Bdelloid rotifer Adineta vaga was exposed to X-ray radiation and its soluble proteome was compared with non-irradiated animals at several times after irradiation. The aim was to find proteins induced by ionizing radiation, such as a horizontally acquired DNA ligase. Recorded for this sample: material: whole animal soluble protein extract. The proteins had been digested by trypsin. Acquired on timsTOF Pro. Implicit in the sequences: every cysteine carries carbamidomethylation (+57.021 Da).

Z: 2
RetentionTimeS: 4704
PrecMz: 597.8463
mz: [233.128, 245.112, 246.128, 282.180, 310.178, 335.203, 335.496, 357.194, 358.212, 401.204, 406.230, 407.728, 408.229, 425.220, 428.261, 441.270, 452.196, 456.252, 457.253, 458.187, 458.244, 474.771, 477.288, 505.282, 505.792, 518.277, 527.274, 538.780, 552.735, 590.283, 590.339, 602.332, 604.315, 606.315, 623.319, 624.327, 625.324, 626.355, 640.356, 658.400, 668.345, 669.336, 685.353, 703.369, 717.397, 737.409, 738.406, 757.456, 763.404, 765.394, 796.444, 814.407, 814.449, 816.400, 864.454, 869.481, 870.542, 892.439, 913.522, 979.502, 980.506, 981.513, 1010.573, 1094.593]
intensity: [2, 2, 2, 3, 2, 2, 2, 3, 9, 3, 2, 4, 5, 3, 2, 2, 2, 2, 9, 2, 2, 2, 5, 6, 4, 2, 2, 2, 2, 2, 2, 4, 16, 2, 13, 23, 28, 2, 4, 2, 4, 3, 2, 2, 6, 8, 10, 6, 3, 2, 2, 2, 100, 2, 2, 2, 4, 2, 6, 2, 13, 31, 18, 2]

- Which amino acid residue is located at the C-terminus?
  Lysine, symbol K.

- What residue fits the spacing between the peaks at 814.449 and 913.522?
  The observed gap, 99.073, agrees with the residue mass of valine (V), 99.068.

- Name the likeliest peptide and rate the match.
  LAPVPLFFYK, 0.99

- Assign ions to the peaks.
  814.449 is y(6), 1010.573 is y(8), 604.315 is y(4), 457.253 is y(3), 358.212 is int(PLF), 505.282 is int(PLFF), 913.522 is y(7), 717.397 is y(5), 408.229 is int(LFF), 668.345 is int(PLFFY), 407.728 is y(6)^2, 505.792 is y(8)^2, 282.180 is b(3), 310.178 is y(2)

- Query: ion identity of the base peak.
  The signal at m/z 814.449 corresponds to y(6), namely the last 6 residues (PLFFYK), charge 1+.

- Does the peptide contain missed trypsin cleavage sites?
  There are none.